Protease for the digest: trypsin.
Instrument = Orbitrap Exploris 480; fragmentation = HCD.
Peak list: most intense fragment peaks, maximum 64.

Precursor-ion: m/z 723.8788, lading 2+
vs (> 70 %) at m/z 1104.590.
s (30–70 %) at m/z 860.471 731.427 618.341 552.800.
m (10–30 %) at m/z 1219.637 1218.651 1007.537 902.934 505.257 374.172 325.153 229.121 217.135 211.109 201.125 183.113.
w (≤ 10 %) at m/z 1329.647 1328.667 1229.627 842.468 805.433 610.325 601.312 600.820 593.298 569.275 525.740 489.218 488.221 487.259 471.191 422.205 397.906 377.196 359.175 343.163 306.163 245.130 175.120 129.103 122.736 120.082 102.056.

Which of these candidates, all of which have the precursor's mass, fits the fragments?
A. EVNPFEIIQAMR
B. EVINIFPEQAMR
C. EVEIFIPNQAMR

A.

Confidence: 0.99
Identified fragments: a1 = 102.06; imm F = 120.08; y1 = 175.12; a2 = 201.13; b2-H2O = 211.11; internal PF-CO = 217.14; b2 = 229.12; internal PF = 245.13; y2 = 306.16; b3-H2O = 325.15; b3 = 343.16; internal NPF = 359.18; internal PFE = 374.17; y3 = 377.20; b4-H2O = 422.21; internal PFEI = 487.26; y4 = 505.26; y9++ = 552.80; b5-H2O = 569.28; y10-H2O++ = 600.82; y5-NH3 = 601.31; y5 = 618.34; y6 = 731.43; y7-H2O = 842.47; y7 = 860.47; y8 = 1007.54; y9 = 1104.59; y10 = 1218.65